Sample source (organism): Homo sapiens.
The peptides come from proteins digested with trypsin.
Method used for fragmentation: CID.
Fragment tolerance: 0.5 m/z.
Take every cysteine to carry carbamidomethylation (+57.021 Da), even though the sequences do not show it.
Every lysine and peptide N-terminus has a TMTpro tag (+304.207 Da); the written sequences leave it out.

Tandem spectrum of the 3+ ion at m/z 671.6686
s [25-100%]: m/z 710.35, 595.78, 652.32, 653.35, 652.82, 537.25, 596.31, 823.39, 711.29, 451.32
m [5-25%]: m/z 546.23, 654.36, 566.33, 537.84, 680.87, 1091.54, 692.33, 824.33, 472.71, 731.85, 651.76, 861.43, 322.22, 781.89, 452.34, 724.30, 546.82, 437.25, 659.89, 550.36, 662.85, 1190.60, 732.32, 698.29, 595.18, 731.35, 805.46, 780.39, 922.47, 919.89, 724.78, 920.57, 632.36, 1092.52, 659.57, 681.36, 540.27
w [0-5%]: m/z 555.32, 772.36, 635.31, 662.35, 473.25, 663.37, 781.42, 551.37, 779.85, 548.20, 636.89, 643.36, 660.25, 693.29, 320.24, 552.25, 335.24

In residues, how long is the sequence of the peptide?
Its length is 14 residues.

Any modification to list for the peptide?
No modifications to list.

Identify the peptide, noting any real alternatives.
VMYYTEVIGSEDFR, almost certain

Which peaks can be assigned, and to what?
322.22 y2, 437.25 y3, 548.20 y4-H2O, 566.33 y4, 595.78 b7^2, 635.31 y5-H2O, 643.36 b8-H2O^2, 652.32 b8^2, 680.87 b9^2, 692.33 y6-H2O, 698.29 b3, 710.35 y6, 711.29 y6 isotope, 724.30 b10^2, 823.39 y7, 824.33 y7 isotope, 861.43 b4, 919.89 b13^2, 922.47 y8, 1091.54 b6, 1092.52 b6 isotope, 1190.60 b7

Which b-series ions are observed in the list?
b3, b4, b6, b7, b8, b9, b10 and b13.

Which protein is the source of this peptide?
SEC14-like protein 1 (SEC14L1, Q92503), residues 668 to 681.

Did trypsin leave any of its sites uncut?
Missed cleavages: none.